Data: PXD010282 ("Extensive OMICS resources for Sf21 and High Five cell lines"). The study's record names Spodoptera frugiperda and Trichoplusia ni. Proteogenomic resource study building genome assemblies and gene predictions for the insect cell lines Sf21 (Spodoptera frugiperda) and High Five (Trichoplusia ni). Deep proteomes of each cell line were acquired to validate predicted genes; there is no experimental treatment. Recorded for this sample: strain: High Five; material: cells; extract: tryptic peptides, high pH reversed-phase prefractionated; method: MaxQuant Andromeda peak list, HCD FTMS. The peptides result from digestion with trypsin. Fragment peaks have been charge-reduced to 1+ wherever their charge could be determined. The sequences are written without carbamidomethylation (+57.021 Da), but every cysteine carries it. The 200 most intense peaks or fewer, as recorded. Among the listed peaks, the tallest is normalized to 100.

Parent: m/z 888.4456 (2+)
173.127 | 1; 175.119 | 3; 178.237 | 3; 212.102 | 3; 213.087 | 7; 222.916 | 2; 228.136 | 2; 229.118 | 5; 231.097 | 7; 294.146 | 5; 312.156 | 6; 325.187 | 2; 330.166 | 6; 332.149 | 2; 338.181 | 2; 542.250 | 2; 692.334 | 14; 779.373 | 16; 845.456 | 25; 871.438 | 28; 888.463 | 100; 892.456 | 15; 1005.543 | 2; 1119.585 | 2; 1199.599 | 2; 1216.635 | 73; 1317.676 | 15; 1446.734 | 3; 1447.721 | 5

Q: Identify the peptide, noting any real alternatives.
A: ETVETPNILSPQEYR (99%)

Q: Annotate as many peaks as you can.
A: 175.119 (y1); 212.102 (internal PN); 213.087 (b2-H2O); 228.136 (internal NI); 229.118 (internal VE); 231.097 (b2); 312.156 (b3-H2O); 325.187 (internal PNI); 330.166 (b3); 338.181 (y2); 542.250 (b5-H2O); 692.334 (y5); 779.373 (y6); 892.456 (y7); 1005.543 (y8); 1119.585 (y9); 1199.599 (y10-NH3); 1216.635 (y10); 1317.676 (y11); 1446.734 (y12)

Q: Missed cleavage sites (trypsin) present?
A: No, none.

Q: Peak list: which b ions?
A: b2 and b3.

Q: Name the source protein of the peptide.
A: Uncharacterized protein LOC113496988 (LOC113496988, A0A7E5VVB0, Trichoplusia ni), residues 71 to 85.

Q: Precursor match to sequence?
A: The m/z should be 888.4441 in theory, so the error is +1.6 ppm.